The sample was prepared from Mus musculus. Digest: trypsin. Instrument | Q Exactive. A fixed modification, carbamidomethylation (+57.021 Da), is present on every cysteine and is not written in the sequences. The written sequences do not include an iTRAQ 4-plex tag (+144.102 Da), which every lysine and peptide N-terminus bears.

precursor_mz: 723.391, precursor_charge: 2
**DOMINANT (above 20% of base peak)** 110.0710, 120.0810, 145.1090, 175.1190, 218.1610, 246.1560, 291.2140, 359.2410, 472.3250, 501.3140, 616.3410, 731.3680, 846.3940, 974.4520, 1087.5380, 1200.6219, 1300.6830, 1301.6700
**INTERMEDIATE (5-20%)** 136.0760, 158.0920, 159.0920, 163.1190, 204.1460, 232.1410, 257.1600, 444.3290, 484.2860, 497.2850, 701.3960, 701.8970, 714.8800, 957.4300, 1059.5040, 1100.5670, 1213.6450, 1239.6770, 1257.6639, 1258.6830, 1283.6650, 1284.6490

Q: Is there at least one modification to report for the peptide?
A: No modifications to list.

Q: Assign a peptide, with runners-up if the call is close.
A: TLLQDDDNLVR [very high, 99%]

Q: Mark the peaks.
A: 175.1190 -> y1+ | 501.3140 -> y4+ | 616.3410 -> y5+ | 731.3680 -> y6+ | 846.3940 -> y7+ | 974.4520 -> y8+ | 1087.5380 -> y9+ | 1200.6219 -> y10+ | 246.1560 -> b1+ | 359.2410 -> b2+ | 472.3250 -> b3+ | 1059.5040 -> b8+ | 158.0920 -> y1-NH3+ | 257.1600 -> y2-NH3+ | 484.2860 -> y4-NH3+ | 957.4300 -> y8-NH3+ | 218.1610 -> a1+ | 444.3290 -> a3+ | 714.8800 -> precursor-NH3++ | 145.1090 -> intact tag

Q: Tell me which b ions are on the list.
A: b1, b2, b3 and b8.

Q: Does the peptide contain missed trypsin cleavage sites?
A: None.